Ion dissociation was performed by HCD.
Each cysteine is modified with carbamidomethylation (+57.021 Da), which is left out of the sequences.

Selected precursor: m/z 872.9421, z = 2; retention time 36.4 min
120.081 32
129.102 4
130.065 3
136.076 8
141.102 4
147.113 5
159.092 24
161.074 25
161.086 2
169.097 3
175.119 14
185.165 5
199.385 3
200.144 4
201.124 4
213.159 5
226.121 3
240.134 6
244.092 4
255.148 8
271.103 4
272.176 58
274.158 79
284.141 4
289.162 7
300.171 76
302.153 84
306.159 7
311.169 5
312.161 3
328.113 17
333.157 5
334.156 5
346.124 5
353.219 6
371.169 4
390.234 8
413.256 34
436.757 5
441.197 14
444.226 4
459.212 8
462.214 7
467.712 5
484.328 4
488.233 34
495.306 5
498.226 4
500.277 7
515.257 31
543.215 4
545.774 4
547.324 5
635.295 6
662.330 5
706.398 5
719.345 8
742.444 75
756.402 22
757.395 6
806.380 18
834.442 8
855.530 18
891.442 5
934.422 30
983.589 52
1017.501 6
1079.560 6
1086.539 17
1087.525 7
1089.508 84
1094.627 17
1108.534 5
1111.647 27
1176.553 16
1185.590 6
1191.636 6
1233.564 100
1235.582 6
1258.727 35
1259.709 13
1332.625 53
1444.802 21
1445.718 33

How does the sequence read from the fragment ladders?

A neutral mass of 1743.870 Da follows from the precursor at m/z 872.9421 with charge 2+.

Take water plus a proton (19.018) as the start and read the y series from the C-terminus:
y1 175.119: +156.101 = R
y2 289.162: +114.043 = N
y4 515.257: +226.095 = possibly E + P (order not shown)
y5 662.330: +147.073 = F
y6 719.345: +57.015 = G
y7 806.380: +87.035 = S
y9 1089.508: +283.128 = possibly P + W (order not shown)
y10 1176.553: +87.045 = S
y11 1233.564: +57.011 = G
y12 1332.625: +99.061 = V
y13 1445.718: +113.093 = L/I
Delta (MH+ - last y): 299.16 = possibly L/I + W (order not shown)

b series from the N-terminal end, starting value H+ (1.007):
b2 300.171: +299.164 = possibly L/I + W (order not shown)
b3 413.256: +113.085 = L/I

These steps get as far as <299.164>LVGS<283.128>SGF<226.095>NR, leaving the gaps open. L stands for leucine or isoleucine, which have the same mass.

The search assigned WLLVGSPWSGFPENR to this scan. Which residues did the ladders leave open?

- WL: calculated 299.163, observed 299.164
- PW: calculated 283.132, observed 283.128
- PE: calculated 226.095, observed 226.095
Total: 1743.873 Da calculated, 1743.870 Da from the precursor.

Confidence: near certain
Identified fragments:
120.081 → imm. F
159.092 → imm. W
175.119 → y1+
185.165 → int. LV-CO
213.159 → int. LV
244.092 → int. EN
272.176 → a2+
284.141 → int. PW
289.162 → y2+
300.171 → b2+
371.169 → int. SPW
413.256 → b3+
498.226 → y4-NH3+
515.257 → y4+
662.330 → y5+
719.345 → y6+
806.380 → y7+
1089.508 → y9+
1176.553 → y10+
1233.564 → y11+
1332.625 → y12+
1445.718 → y13+